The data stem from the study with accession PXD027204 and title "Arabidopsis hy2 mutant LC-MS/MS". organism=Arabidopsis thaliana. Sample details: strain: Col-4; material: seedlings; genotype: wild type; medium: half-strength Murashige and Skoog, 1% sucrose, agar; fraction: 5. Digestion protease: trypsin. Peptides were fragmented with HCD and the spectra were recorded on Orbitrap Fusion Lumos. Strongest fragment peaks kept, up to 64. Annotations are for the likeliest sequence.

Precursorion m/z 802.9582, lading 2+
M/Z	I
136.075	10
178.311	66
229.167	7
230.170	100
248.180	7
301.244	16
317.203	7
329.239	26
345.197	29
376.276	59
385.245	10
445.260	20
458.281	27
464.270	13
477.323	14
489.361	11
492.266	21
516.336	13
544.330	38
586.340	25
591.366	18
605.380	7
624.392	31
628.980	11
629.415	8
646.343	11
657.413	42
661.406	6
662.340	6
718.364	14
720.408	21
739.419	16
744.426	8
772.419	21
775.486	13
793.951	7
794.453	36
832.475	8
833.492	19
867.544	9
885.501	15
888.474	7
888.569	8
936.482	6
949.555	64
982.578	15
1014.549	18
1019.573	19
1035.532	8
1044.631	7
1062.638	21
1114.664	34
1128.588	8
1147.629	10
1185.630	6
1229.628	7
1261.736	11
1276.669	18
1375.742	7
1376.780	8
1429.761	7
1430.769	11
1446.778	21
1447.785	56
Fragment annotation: y1+ +K[TMT6plex] (376.28); y2+ +T (477.32); y3+ +N (591.37); y4+ +E (720.41); y5+ +I (833.49); y6+ +W (1019.57); y7+ +Q (1147.63); y8+ +E (1276.67); b1+ +[TMT6plex]-V (329.24); b2+ +E (458.28); b3+ +Q (586.34); b4+ +W (772.42); b5+ +I (885.50); b6+ +E (1014.55); b7+ +N (1128.59); b8+ +T (1229.63); a1+ (301.24); a4+ (744.43); parent-H2O++ (793.95); intact tag (230.17)
Likeliest peptide: [TMT6plex]-VEQWIENTK[TMT6plex]
Certainty: confident
Molecular formula: C67[13C]8H119N15[15N]2O21; Mass error: +2.7 ppm; Share of listed intensity explained: 37%; Bonds covered: 8 of 8; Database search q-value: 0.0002; Measured neutral mass: 1603.902 Da; Residues whose order the peaks leave open: none